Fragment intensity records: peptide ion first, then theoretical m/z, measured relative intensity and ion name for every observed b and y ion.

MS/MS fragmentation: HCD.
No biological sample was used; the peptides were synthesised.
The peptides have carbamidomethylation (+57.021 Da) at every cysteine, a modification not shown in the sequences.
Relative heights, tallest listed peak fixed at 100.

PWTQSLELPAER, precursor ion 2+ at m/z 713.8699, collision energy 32
175.119(12) "y1"
284.139(55) "b2"
304.162(1) "y2"
375.199(2) "y3"
385.187(15) "b3"
472.251(36) "y4"
513.246(4) "b4"
585.336(29) "y5"
600.278(3) "b5"
713.362(2) "b6"
714.378(34) "y6"
827.462(25) "y7"
842.404(2) "b7"
914.494(55) "y8"
1042.553(34) "y9"
1143.600(100) "y10"
1329.680(15) "y11"

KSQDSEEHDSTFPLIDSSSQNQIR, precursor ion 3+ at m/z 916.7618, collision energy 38
175.119(61) "y1"
216.134(7) "b2"
288.203(10) "y2"
416.262(6) "y3"
459.220(13) "b4"
471.202(9) "b8^2+"
528.715(63) "b9^2+"
530.305(16) "y4"
572.231(30) "b10^2+"
622.755(7) "b11^2+"
658.363(11) "y5"
675.294(10) "b6"
696.289(8) "b12^2+"
745.395(23) "y6"
804.337(24) "b7"
832.427(26) "y7"
919.459(100) "y8"
941.396(12) "b8"
1034.486(89) "y9"
1056.423(10) "b9"
1147.570(53) "y10"
1260.654(21) "y11"
1357.707(38) "y12"
1391.571(6) "b12"
1504.775(5) "y13"

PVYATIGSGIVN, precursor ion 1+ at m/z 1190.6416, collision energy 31
197.128(47) "b2"
232.129(12) "y2"
360.192(75) "b3"
431.229(100) "b4"
489.267(4) "y5"
532.277(96) "b5"
546.288(12) "y6"
645.361(30) "b6"
659.372(11) "y7"
702.382(12) "b7"
760.420(4) "y8"
789.414(7) "b8"
846.436(37) "b9"
959.520(23) "b10"
1058.588(7) "b11"

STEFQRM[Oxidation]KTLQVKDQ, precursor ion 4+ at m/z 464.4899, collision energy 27
147.076(14) "y1"
189.087(21) "b2"
262.103(2) "y2"
390.198(5) "y3"
421.568(1) "y10^3+"
456.231(4) "b11^3+"
464.254(10) "y11^3+"
489.267(10) "y4"
513.277(25) "y12^3+"
556.291(100) "y13^3+"
570.294(2) "b14^3+"
589.973(37) "y14^3+"
617.325(5) "y5"
631.848(1) "y10^2+"
695.877(2) "y11^2+"
730.409(4) "y6"
769.411(3) "y12^2+"
831.457(3) "y7"

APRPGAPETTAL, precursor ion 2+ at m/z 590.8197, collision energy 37
132.102(20) "y1"
169.097(2) "b2"
203.139(27) "y2"
275.658(2) "b6^2+"
304.187(3) "y3"
324.185(20) "b7^2+"
325.198(15) "b3"
388.706(22) "b8^2+"
439.230(8) "b9^2+"
479.272(14) "b5"
489.754(5) "b10^2+"
525.272(1) "b11^2+"
550.310(100) "b6"
631.330(2) "y6"
647.362(2) "b7"
776.405(58) "b8"
877.453(17) "b9"
978.500(12) "b10"
1012.542(1) "y10"
1049.537(8) "b11"

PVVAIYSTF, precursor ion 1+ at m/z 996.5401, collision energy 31
197.128(27) "b2"
267.134(2) "y2"
296.197(37) "b3"
367.234(100) "b4"
480.318(27) "b5"
643.381(8) "b6"
730.413(2) "b7"

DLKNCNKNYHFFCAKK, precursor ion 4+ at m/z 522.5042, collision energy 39
147.113(100) "y1"
229.118(22) "b2"
275.208(33) "y2"
346.245(25) "y3"
400.710(7) "y6^2+"
469.239(20) "y7^2+"
471.256(20) "b4"
494.237(9) "b8^2+"
506.276(58) "y4"
550.771(7) "y8^2+"
577.601(11) "y13^3+"
581.257(9) "b13^3+"
607.792(12) "y9^2+"
620.299(10) "y14^3+"
631.287(15) "b5"
644.299(21) "b10^2+"
653.344(67) "y5"
791.367(12) "b12^2+"
800.412(52) "y6"
808.877(7) "y12^2+"
865.898(10) "y13^2+"
937.471(11) "y7"

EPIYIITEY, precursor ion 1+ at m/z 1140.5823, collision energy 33
227.103(8) "b2"
340.187(32) "b3"
412.171(9) "y3"
503.250(100) "b4"
616.334(89) "b5"
729.418(19) "b6"

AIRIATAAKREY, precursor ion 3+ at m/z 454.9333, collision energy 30
182.081(7) "y1"
185.128(10) "b2"
227.660(3) "b4^2+"
263.179(6) "b5^2+"
298.164(12) "y4^2+"
313.703(11) "b6^2+"
333.682(44) "y5^2+"
341.230(18) "b3"
349.221(3) "b7^2+"
369.201(30) "y6^2+"
419.725(20) "y7^2+"
454.314(15) "b4"
467.225(29) "y3"
511.785(5) "y9^2+"
525.351(54) "b5"
526.838(7) "b10^2+"
589.836(24) "y10^2+"
591.359(11) "b11^2+"
595.320(75) "y4"
626.398(49) "b6"
646.378(14) "y11^2+"
666.357(100) "y5"
697.436(45) "b7"
737.394(50) "y6"
768.473(13) "b8"
838.442(18) "y7"
909.479(2) "y8"

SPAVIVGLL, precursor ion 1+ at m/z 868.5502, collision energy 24
256.129(3) "b3"
302.207(1) "y3"
355.198(24) "b4"
401.276(5) "y4"
468.282(63) "b5"
514.360(14) "y5"
567.350(87) "b6"
613.428(3) "y6"
624.372(49) "b7"
737.456(100) "b8"

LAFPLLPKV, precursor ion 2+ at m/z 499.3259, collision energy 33
118.086(3) "y1"
185.128(50) "b2"
246.181(9) "y2"
332.197(3) "b3"
333.731(54) "y6^2+"
343.234(100) "y3"
407.265(14) "y7^2+"
429.250(5) "b4"
456.318(20) "y4"
542.334(5) "b5"
569.402(13) "y5"
666.455(65) "y6"
813.523(26) "y7"
884.560(13) "y8"

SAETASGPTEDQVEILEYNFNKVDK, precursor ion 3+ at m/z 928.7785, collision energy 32
147.113(12) "y1"
159.076(100) "b2"
262.140(22) "y2"
288.119(56) "b3"
361.208(21) "y3"
389.167(30) "b4"
460.204(24) "b5"
489.303(18) "y4"
514.264(5) "y8^2+"
547.236(7) "b6"
603.346(25) "y5"
604.257(7) "b7"
635.327(4) "y10^2+"
691.869(2) "y11^2+"
750.414(23) "y6"
756.391(3) "y12^2+"
805.925(3) "y13^2+"
864.457(39) "y7"
869.954(6) "y14^2+"
927.468(10) "y15^2+"
991.989(10) "y16^2+"
1027.521(51) "y8"
1042.513(5) "y17^2+"
1091.039(44) "y18^2+"
1119.550(46) "y19^2+"
1156.563(57) "y9"
1163.066(37) "y20^2+"
1198.584(16) "y21^2+"
1249.108(8) "y22^2+"
1269.647(63) "y10"
1382.731(29) "y11"
1402.597(2) "b14"
1511.774(49) "y12"
1610.842(19) "y13"
1738.901(6) "y14"
1853.928(8) "y15"
1982.971(3) "y16"